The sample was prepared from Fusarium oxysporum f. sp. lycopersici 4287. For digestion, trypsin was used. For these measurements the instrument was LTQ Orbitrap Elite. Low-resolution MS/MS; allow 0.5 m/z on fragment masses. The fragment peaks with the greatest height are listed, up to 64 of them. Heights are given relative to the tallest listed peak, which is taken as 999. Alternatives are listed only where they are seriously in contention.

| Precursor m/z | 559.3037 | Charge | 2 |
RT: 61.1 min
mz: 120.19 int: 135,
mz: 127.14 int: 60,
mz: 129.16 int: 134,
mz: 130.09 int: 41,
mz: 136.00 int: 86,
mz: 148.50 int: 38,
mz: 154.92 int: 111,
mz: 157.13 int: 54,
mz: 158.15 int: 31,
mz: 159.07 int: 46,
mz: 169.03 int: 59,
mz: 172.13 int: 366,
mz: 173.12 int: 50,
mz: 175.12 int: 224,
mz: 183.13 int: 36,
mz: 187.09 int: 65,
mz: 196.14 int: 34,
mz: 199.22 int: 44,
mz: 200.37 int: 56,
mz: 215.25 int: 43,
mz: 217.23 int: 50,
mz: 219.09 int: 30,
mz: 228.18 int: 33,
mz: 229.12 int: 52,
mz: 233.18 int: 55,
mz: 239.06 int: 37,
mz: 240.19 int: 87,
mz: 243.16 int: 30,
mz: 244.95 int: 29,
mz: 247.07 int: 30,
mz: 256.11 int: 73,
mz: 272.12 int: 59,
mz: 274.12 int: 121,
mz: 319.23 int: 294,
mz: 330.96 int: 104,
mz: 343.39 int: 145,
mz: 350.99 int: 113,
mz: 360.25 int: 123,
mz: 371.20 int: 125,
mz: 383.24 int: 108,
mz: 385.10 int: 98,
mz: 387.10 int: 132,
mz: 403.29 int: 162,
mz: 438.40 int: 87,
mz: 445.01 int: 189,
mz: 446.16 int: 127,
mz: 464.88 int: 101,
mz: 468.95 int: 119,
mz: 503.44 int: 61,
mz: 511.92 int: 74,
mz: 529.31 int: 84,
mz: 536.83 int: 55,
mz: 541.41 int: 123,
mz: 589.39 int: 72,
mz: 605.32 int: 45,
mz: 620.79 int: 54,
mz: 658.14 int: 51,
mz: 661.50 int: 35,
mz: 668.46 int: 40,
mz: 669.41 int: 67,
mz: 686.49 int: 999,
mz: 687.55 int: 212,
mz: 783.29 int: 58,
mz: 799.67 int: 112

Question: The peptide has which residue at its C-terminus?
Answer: Arginine, symbol R.

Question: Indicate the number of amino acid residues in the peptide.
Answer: 10 residues long.

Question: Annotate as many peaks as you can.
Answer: imm(F) (120.19) | y1-H2O (157.13) | b2 (172.13) | y1 (175.12) | b3 (319.23) | y3 (403.29) | b5 (529.31) | y5 (589.39) | y6-H2O (668.46) | y6-NH3 (669.41) | y6 (686.49) | y6 isotope (687.55) | y7 (799.67)

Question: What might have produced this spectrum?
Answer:
1. GNFLPSVVER [very strong]

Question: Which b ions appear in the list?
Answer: b2, b3 and b5.

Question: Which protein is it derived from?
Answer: Vacuolar aminopeptidase 1 (FOXG_07850, A0A0J9V267), residues 394 to 403.

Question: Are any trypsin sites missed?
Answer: No site was missed.